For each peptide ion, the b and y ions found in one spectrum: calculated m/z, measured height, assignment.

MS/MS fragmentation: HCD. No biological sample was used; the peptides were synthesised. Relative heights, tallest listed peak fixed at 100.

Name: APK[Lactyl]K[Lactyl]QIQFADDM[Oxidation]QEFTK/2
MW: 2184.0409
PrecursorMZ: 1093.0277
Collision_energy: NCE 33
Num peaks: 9
147.113 19 y1
248.160 27 y2
369.213 100 b3
395.229 27 y3
524.271 17 y4
569.329 49 b4
697.388 34 b5
810.472 25 b6
938.531 25 b7

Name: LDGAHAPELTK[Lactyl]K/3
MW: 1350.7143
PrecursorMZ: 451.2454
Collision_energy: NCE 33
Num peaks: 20
147.113 75 y1
229.118 15 b2
247.622 7 b5^2+
286.140 3 b3
347.229 43 y2
394.232 11 y6^2+
429.750 17 y7^2+
448.277 29 y3
494.236 10 b5
498.280 10 y8^2+
503.254 8 b10^2+
561.361 20 y4
562.309 28 y10^2+
619.822 26 y11^2+
690.403 10 y5
787.456 100 y6
791.368 5 b8
858.493 41 y7
995.552 4 y8
1005.500 18 b10

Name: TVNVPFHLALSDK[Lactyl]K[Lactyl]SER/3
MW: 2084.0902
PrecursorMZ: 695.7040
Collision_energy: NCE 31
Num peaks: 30
175.119 57 y1
201.123 100 b2
296.158 5 y4^2+
304.162 3 y2
315.166 62 b3
391.194 32 y3
398.211 1 b7^2+
414.235 9 b4
453.730 6 y6^2+
490.272 3 b9^2+
497.246 5 y7^2+
511.287 6 b5
591.310 6 y4
658.356 11 b6
714.378 14 y11^2+
787.912 2 y12^2+
791.426 48 y5
836.439 69 y13^2+
885.973 1 y14^2+
891.475 13 b15^2+
906.453 28 y6
942.994 47 y15^2+
979.536 9 b9
993.485 42 y7
1106.569 12 y8
1177.606 40 y9
1290.690 24 y10
1427.749 7 y11
1494.795 2 b13
1671.870 5 y13

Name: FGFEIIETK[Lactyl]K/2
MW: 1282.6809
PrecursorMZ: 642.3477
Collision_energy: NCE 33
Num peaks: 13
147.113 16 y1
205.097 44 b2
347.229 33 y2
352.166 24 b3
448.277 55 y3
481.208 25 b4
577.319 54 y4
594.292 6 b5
690.403 100 y5
803.487 69 y6
932.530 49 y7
1079.598 12 y8
1136.620 30 y9

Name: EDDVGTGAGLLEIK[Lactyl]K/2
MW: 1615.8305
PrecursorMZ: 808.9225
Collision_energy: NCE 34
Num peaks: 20
147.113 15 y1
245.077 11 b2
347.229 81 y2
360.104 74 b3
459.172 4 b4
460.313 44 y3
516.194 5 b5
589.356 37 y4
617.241 3 b6
702.440 37 y5
745.300 3 b8
815.524 10 y6
872.545 51 y7
943.582 17 y8
1000.604 62 y9
1028.490 2 b11
1101.651 31 y10
1158.673 100 y11
1257.741 8 y12
1372.768 3 y13

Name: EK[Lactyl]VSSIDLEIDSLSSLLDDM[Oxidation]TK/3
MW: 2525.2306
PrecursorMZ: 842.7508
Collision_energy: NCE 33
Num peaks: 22
147.113 53 y1
248.160 10 y2
330.166 52 b2
395.196 27 y3
429.234 47 b3
472.750 40 b8^2+
510.223 43 y4
516.266 19 b4
537.272 16 b9^2+
593.814 10 b10^2+
625.250 50 y5
716.383 17 b6
738.334 82 y6
831.409 77 b7
851.418 45 y7
938.450 52 y8
944.494 19 b8
962.477 33 y17^2+
1025.482 100 y9
1073.536 45 b9
1138.566 16 y10
1340.625 23 y12

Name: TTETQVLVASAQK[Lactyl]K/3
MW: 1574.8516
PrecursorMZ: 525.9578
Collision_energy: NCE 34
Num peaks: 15
147.113 64 y1
203.103 22 b2
317.182 8 y5^2+
332.145 9 b3
347.229 56 y2
433.193 7 b4
475.287 20 y3
546.325 34 y4
561.251 29 b5
633.357 74 y5
660.320 46 b6
704.394 100 y6
773.404 15 b7
803.462 61 y7
916.546 9 y8

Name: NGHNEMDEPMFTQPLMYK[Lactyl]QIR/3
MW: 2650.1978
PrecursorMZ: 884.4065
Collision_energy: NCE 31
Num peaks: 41
155.069 8 b3^2+
172.072 1 b2
175.119 15 y1
288.203 3 y2
309.131 6 b3
342.132 5 b6^2+
390.224 2 y5^2+
399.645 1 b7^2+
416.262 10 y3
423.173 5 b4
455.744 2 y6^2+
464.167 4 b8^2+
512.286 1 y7^2+
512.693 23 b9^2+
552.216 8 b5
560.813 8 y8^2+
578.213 8 b10^2+
616.378 21 y4
651.748 1 b11^2+
683.257 8 b6
702.271 5 b12^2+
766.301 2 b13^2+
779.441 23 y5
798.284 16 b7
814.827 2 b14^2+
862.947 1 y13^2+
871.369 1 b15^2+
910.482 18 y6
927.326 36 b8
1018.421 2 b17^2+
1023.566 9 y7
1024.379 4 b9
1115.023 1 y17^2+
1118.479 1 b18^2+
1120.618 100 y8
1155.419 18 b10
1248.677 10 y9
1302.488 4 b11
1349.725 7 y10
1403.536 1 b12
1496.793 1 y11

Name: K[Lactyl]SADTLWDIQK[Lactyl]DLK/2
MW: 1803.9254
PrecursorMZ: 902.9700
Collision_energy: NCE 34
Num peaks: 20
147.113 29 y1
260.197 45 y2
288.155 94 b2
359.193 85 b3
375.224 52 y3
474.219 56 b4
575.267 21 b5
575.340 92 y4
688.351 12 b6
703.398 54 y5
816.483 74 y6
874.430 7 b7
931.509 94 y7
989.457 9 b8
1102.542 6 b9
1117.589 100 y8
1230.673 29 y9
1331.721 22 y10
1430.716 8 b11
1517.785 16 y12

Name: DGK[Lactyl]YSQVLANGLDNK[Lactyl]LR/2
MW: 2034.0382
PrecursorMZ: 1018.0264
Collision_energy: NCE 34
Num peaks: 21
173.056 2 b2
175.119 17 y1
288.203 7 y2
373.172 100 b3
488.319 4 y3
536.235 8 b4
602.362 35 y4
623.267 4 b5
717.389 12 y5
751.326 4 b6
830.473 3 y6
850.394 8 b7
874.429 1 b15^2+
887.495 22 y7
1001.537 27 y8
1072.575 41 y9
1185.659 47 y10
1284.727 18 y11
1412.786 7 y12
1499.818 13 y13
1662.881 4 y14

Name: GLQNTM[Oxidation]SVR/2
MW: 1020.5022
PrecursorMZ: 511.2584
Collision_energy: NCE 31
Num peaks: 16
171.113 64 b2
175.119 59 y1
254.631 3 y4^2+
274.187 15 y2
299.171 24 b3
305.155 14 y5^2+
361.219 45 y3
413.214 6 b4
426.206 14 y7^2+
482.748 5 y8^2+
508.255 36 y4
514.262 6 b5
609.302 55 y5
661.297 1 b6
723.345 100 y6
851.404 54 y7

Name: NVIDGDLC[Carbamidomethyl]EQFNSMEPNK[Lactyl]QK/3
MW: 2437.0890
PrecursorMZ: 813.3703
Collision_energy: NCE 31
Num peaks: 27
147.113 19 y1
214.119 90 b2
275.171 11 y2
327.203 32 b3
343.695 12 y5^2+
442.230 7 b4
475.287 18 y3
499.251 1 b5
574.274 1 y9^2+
589.330 14 y4
614.278 14 b6
647.808 1 y10^2+
686.383 100 y5
727.362 5 b7
815.426 28 y6
912.916 1 y14^2+
946.466 21 y7
1016.435 1 b9
1033.498 30 y8
1112.996 1 y18^2+
1144.494 27 b10
1147.541 13 y9
1291.562 2 b11
1294.610 13 y10
1422.668 1 y11
1551.711 2 y12
1752.720 1 b15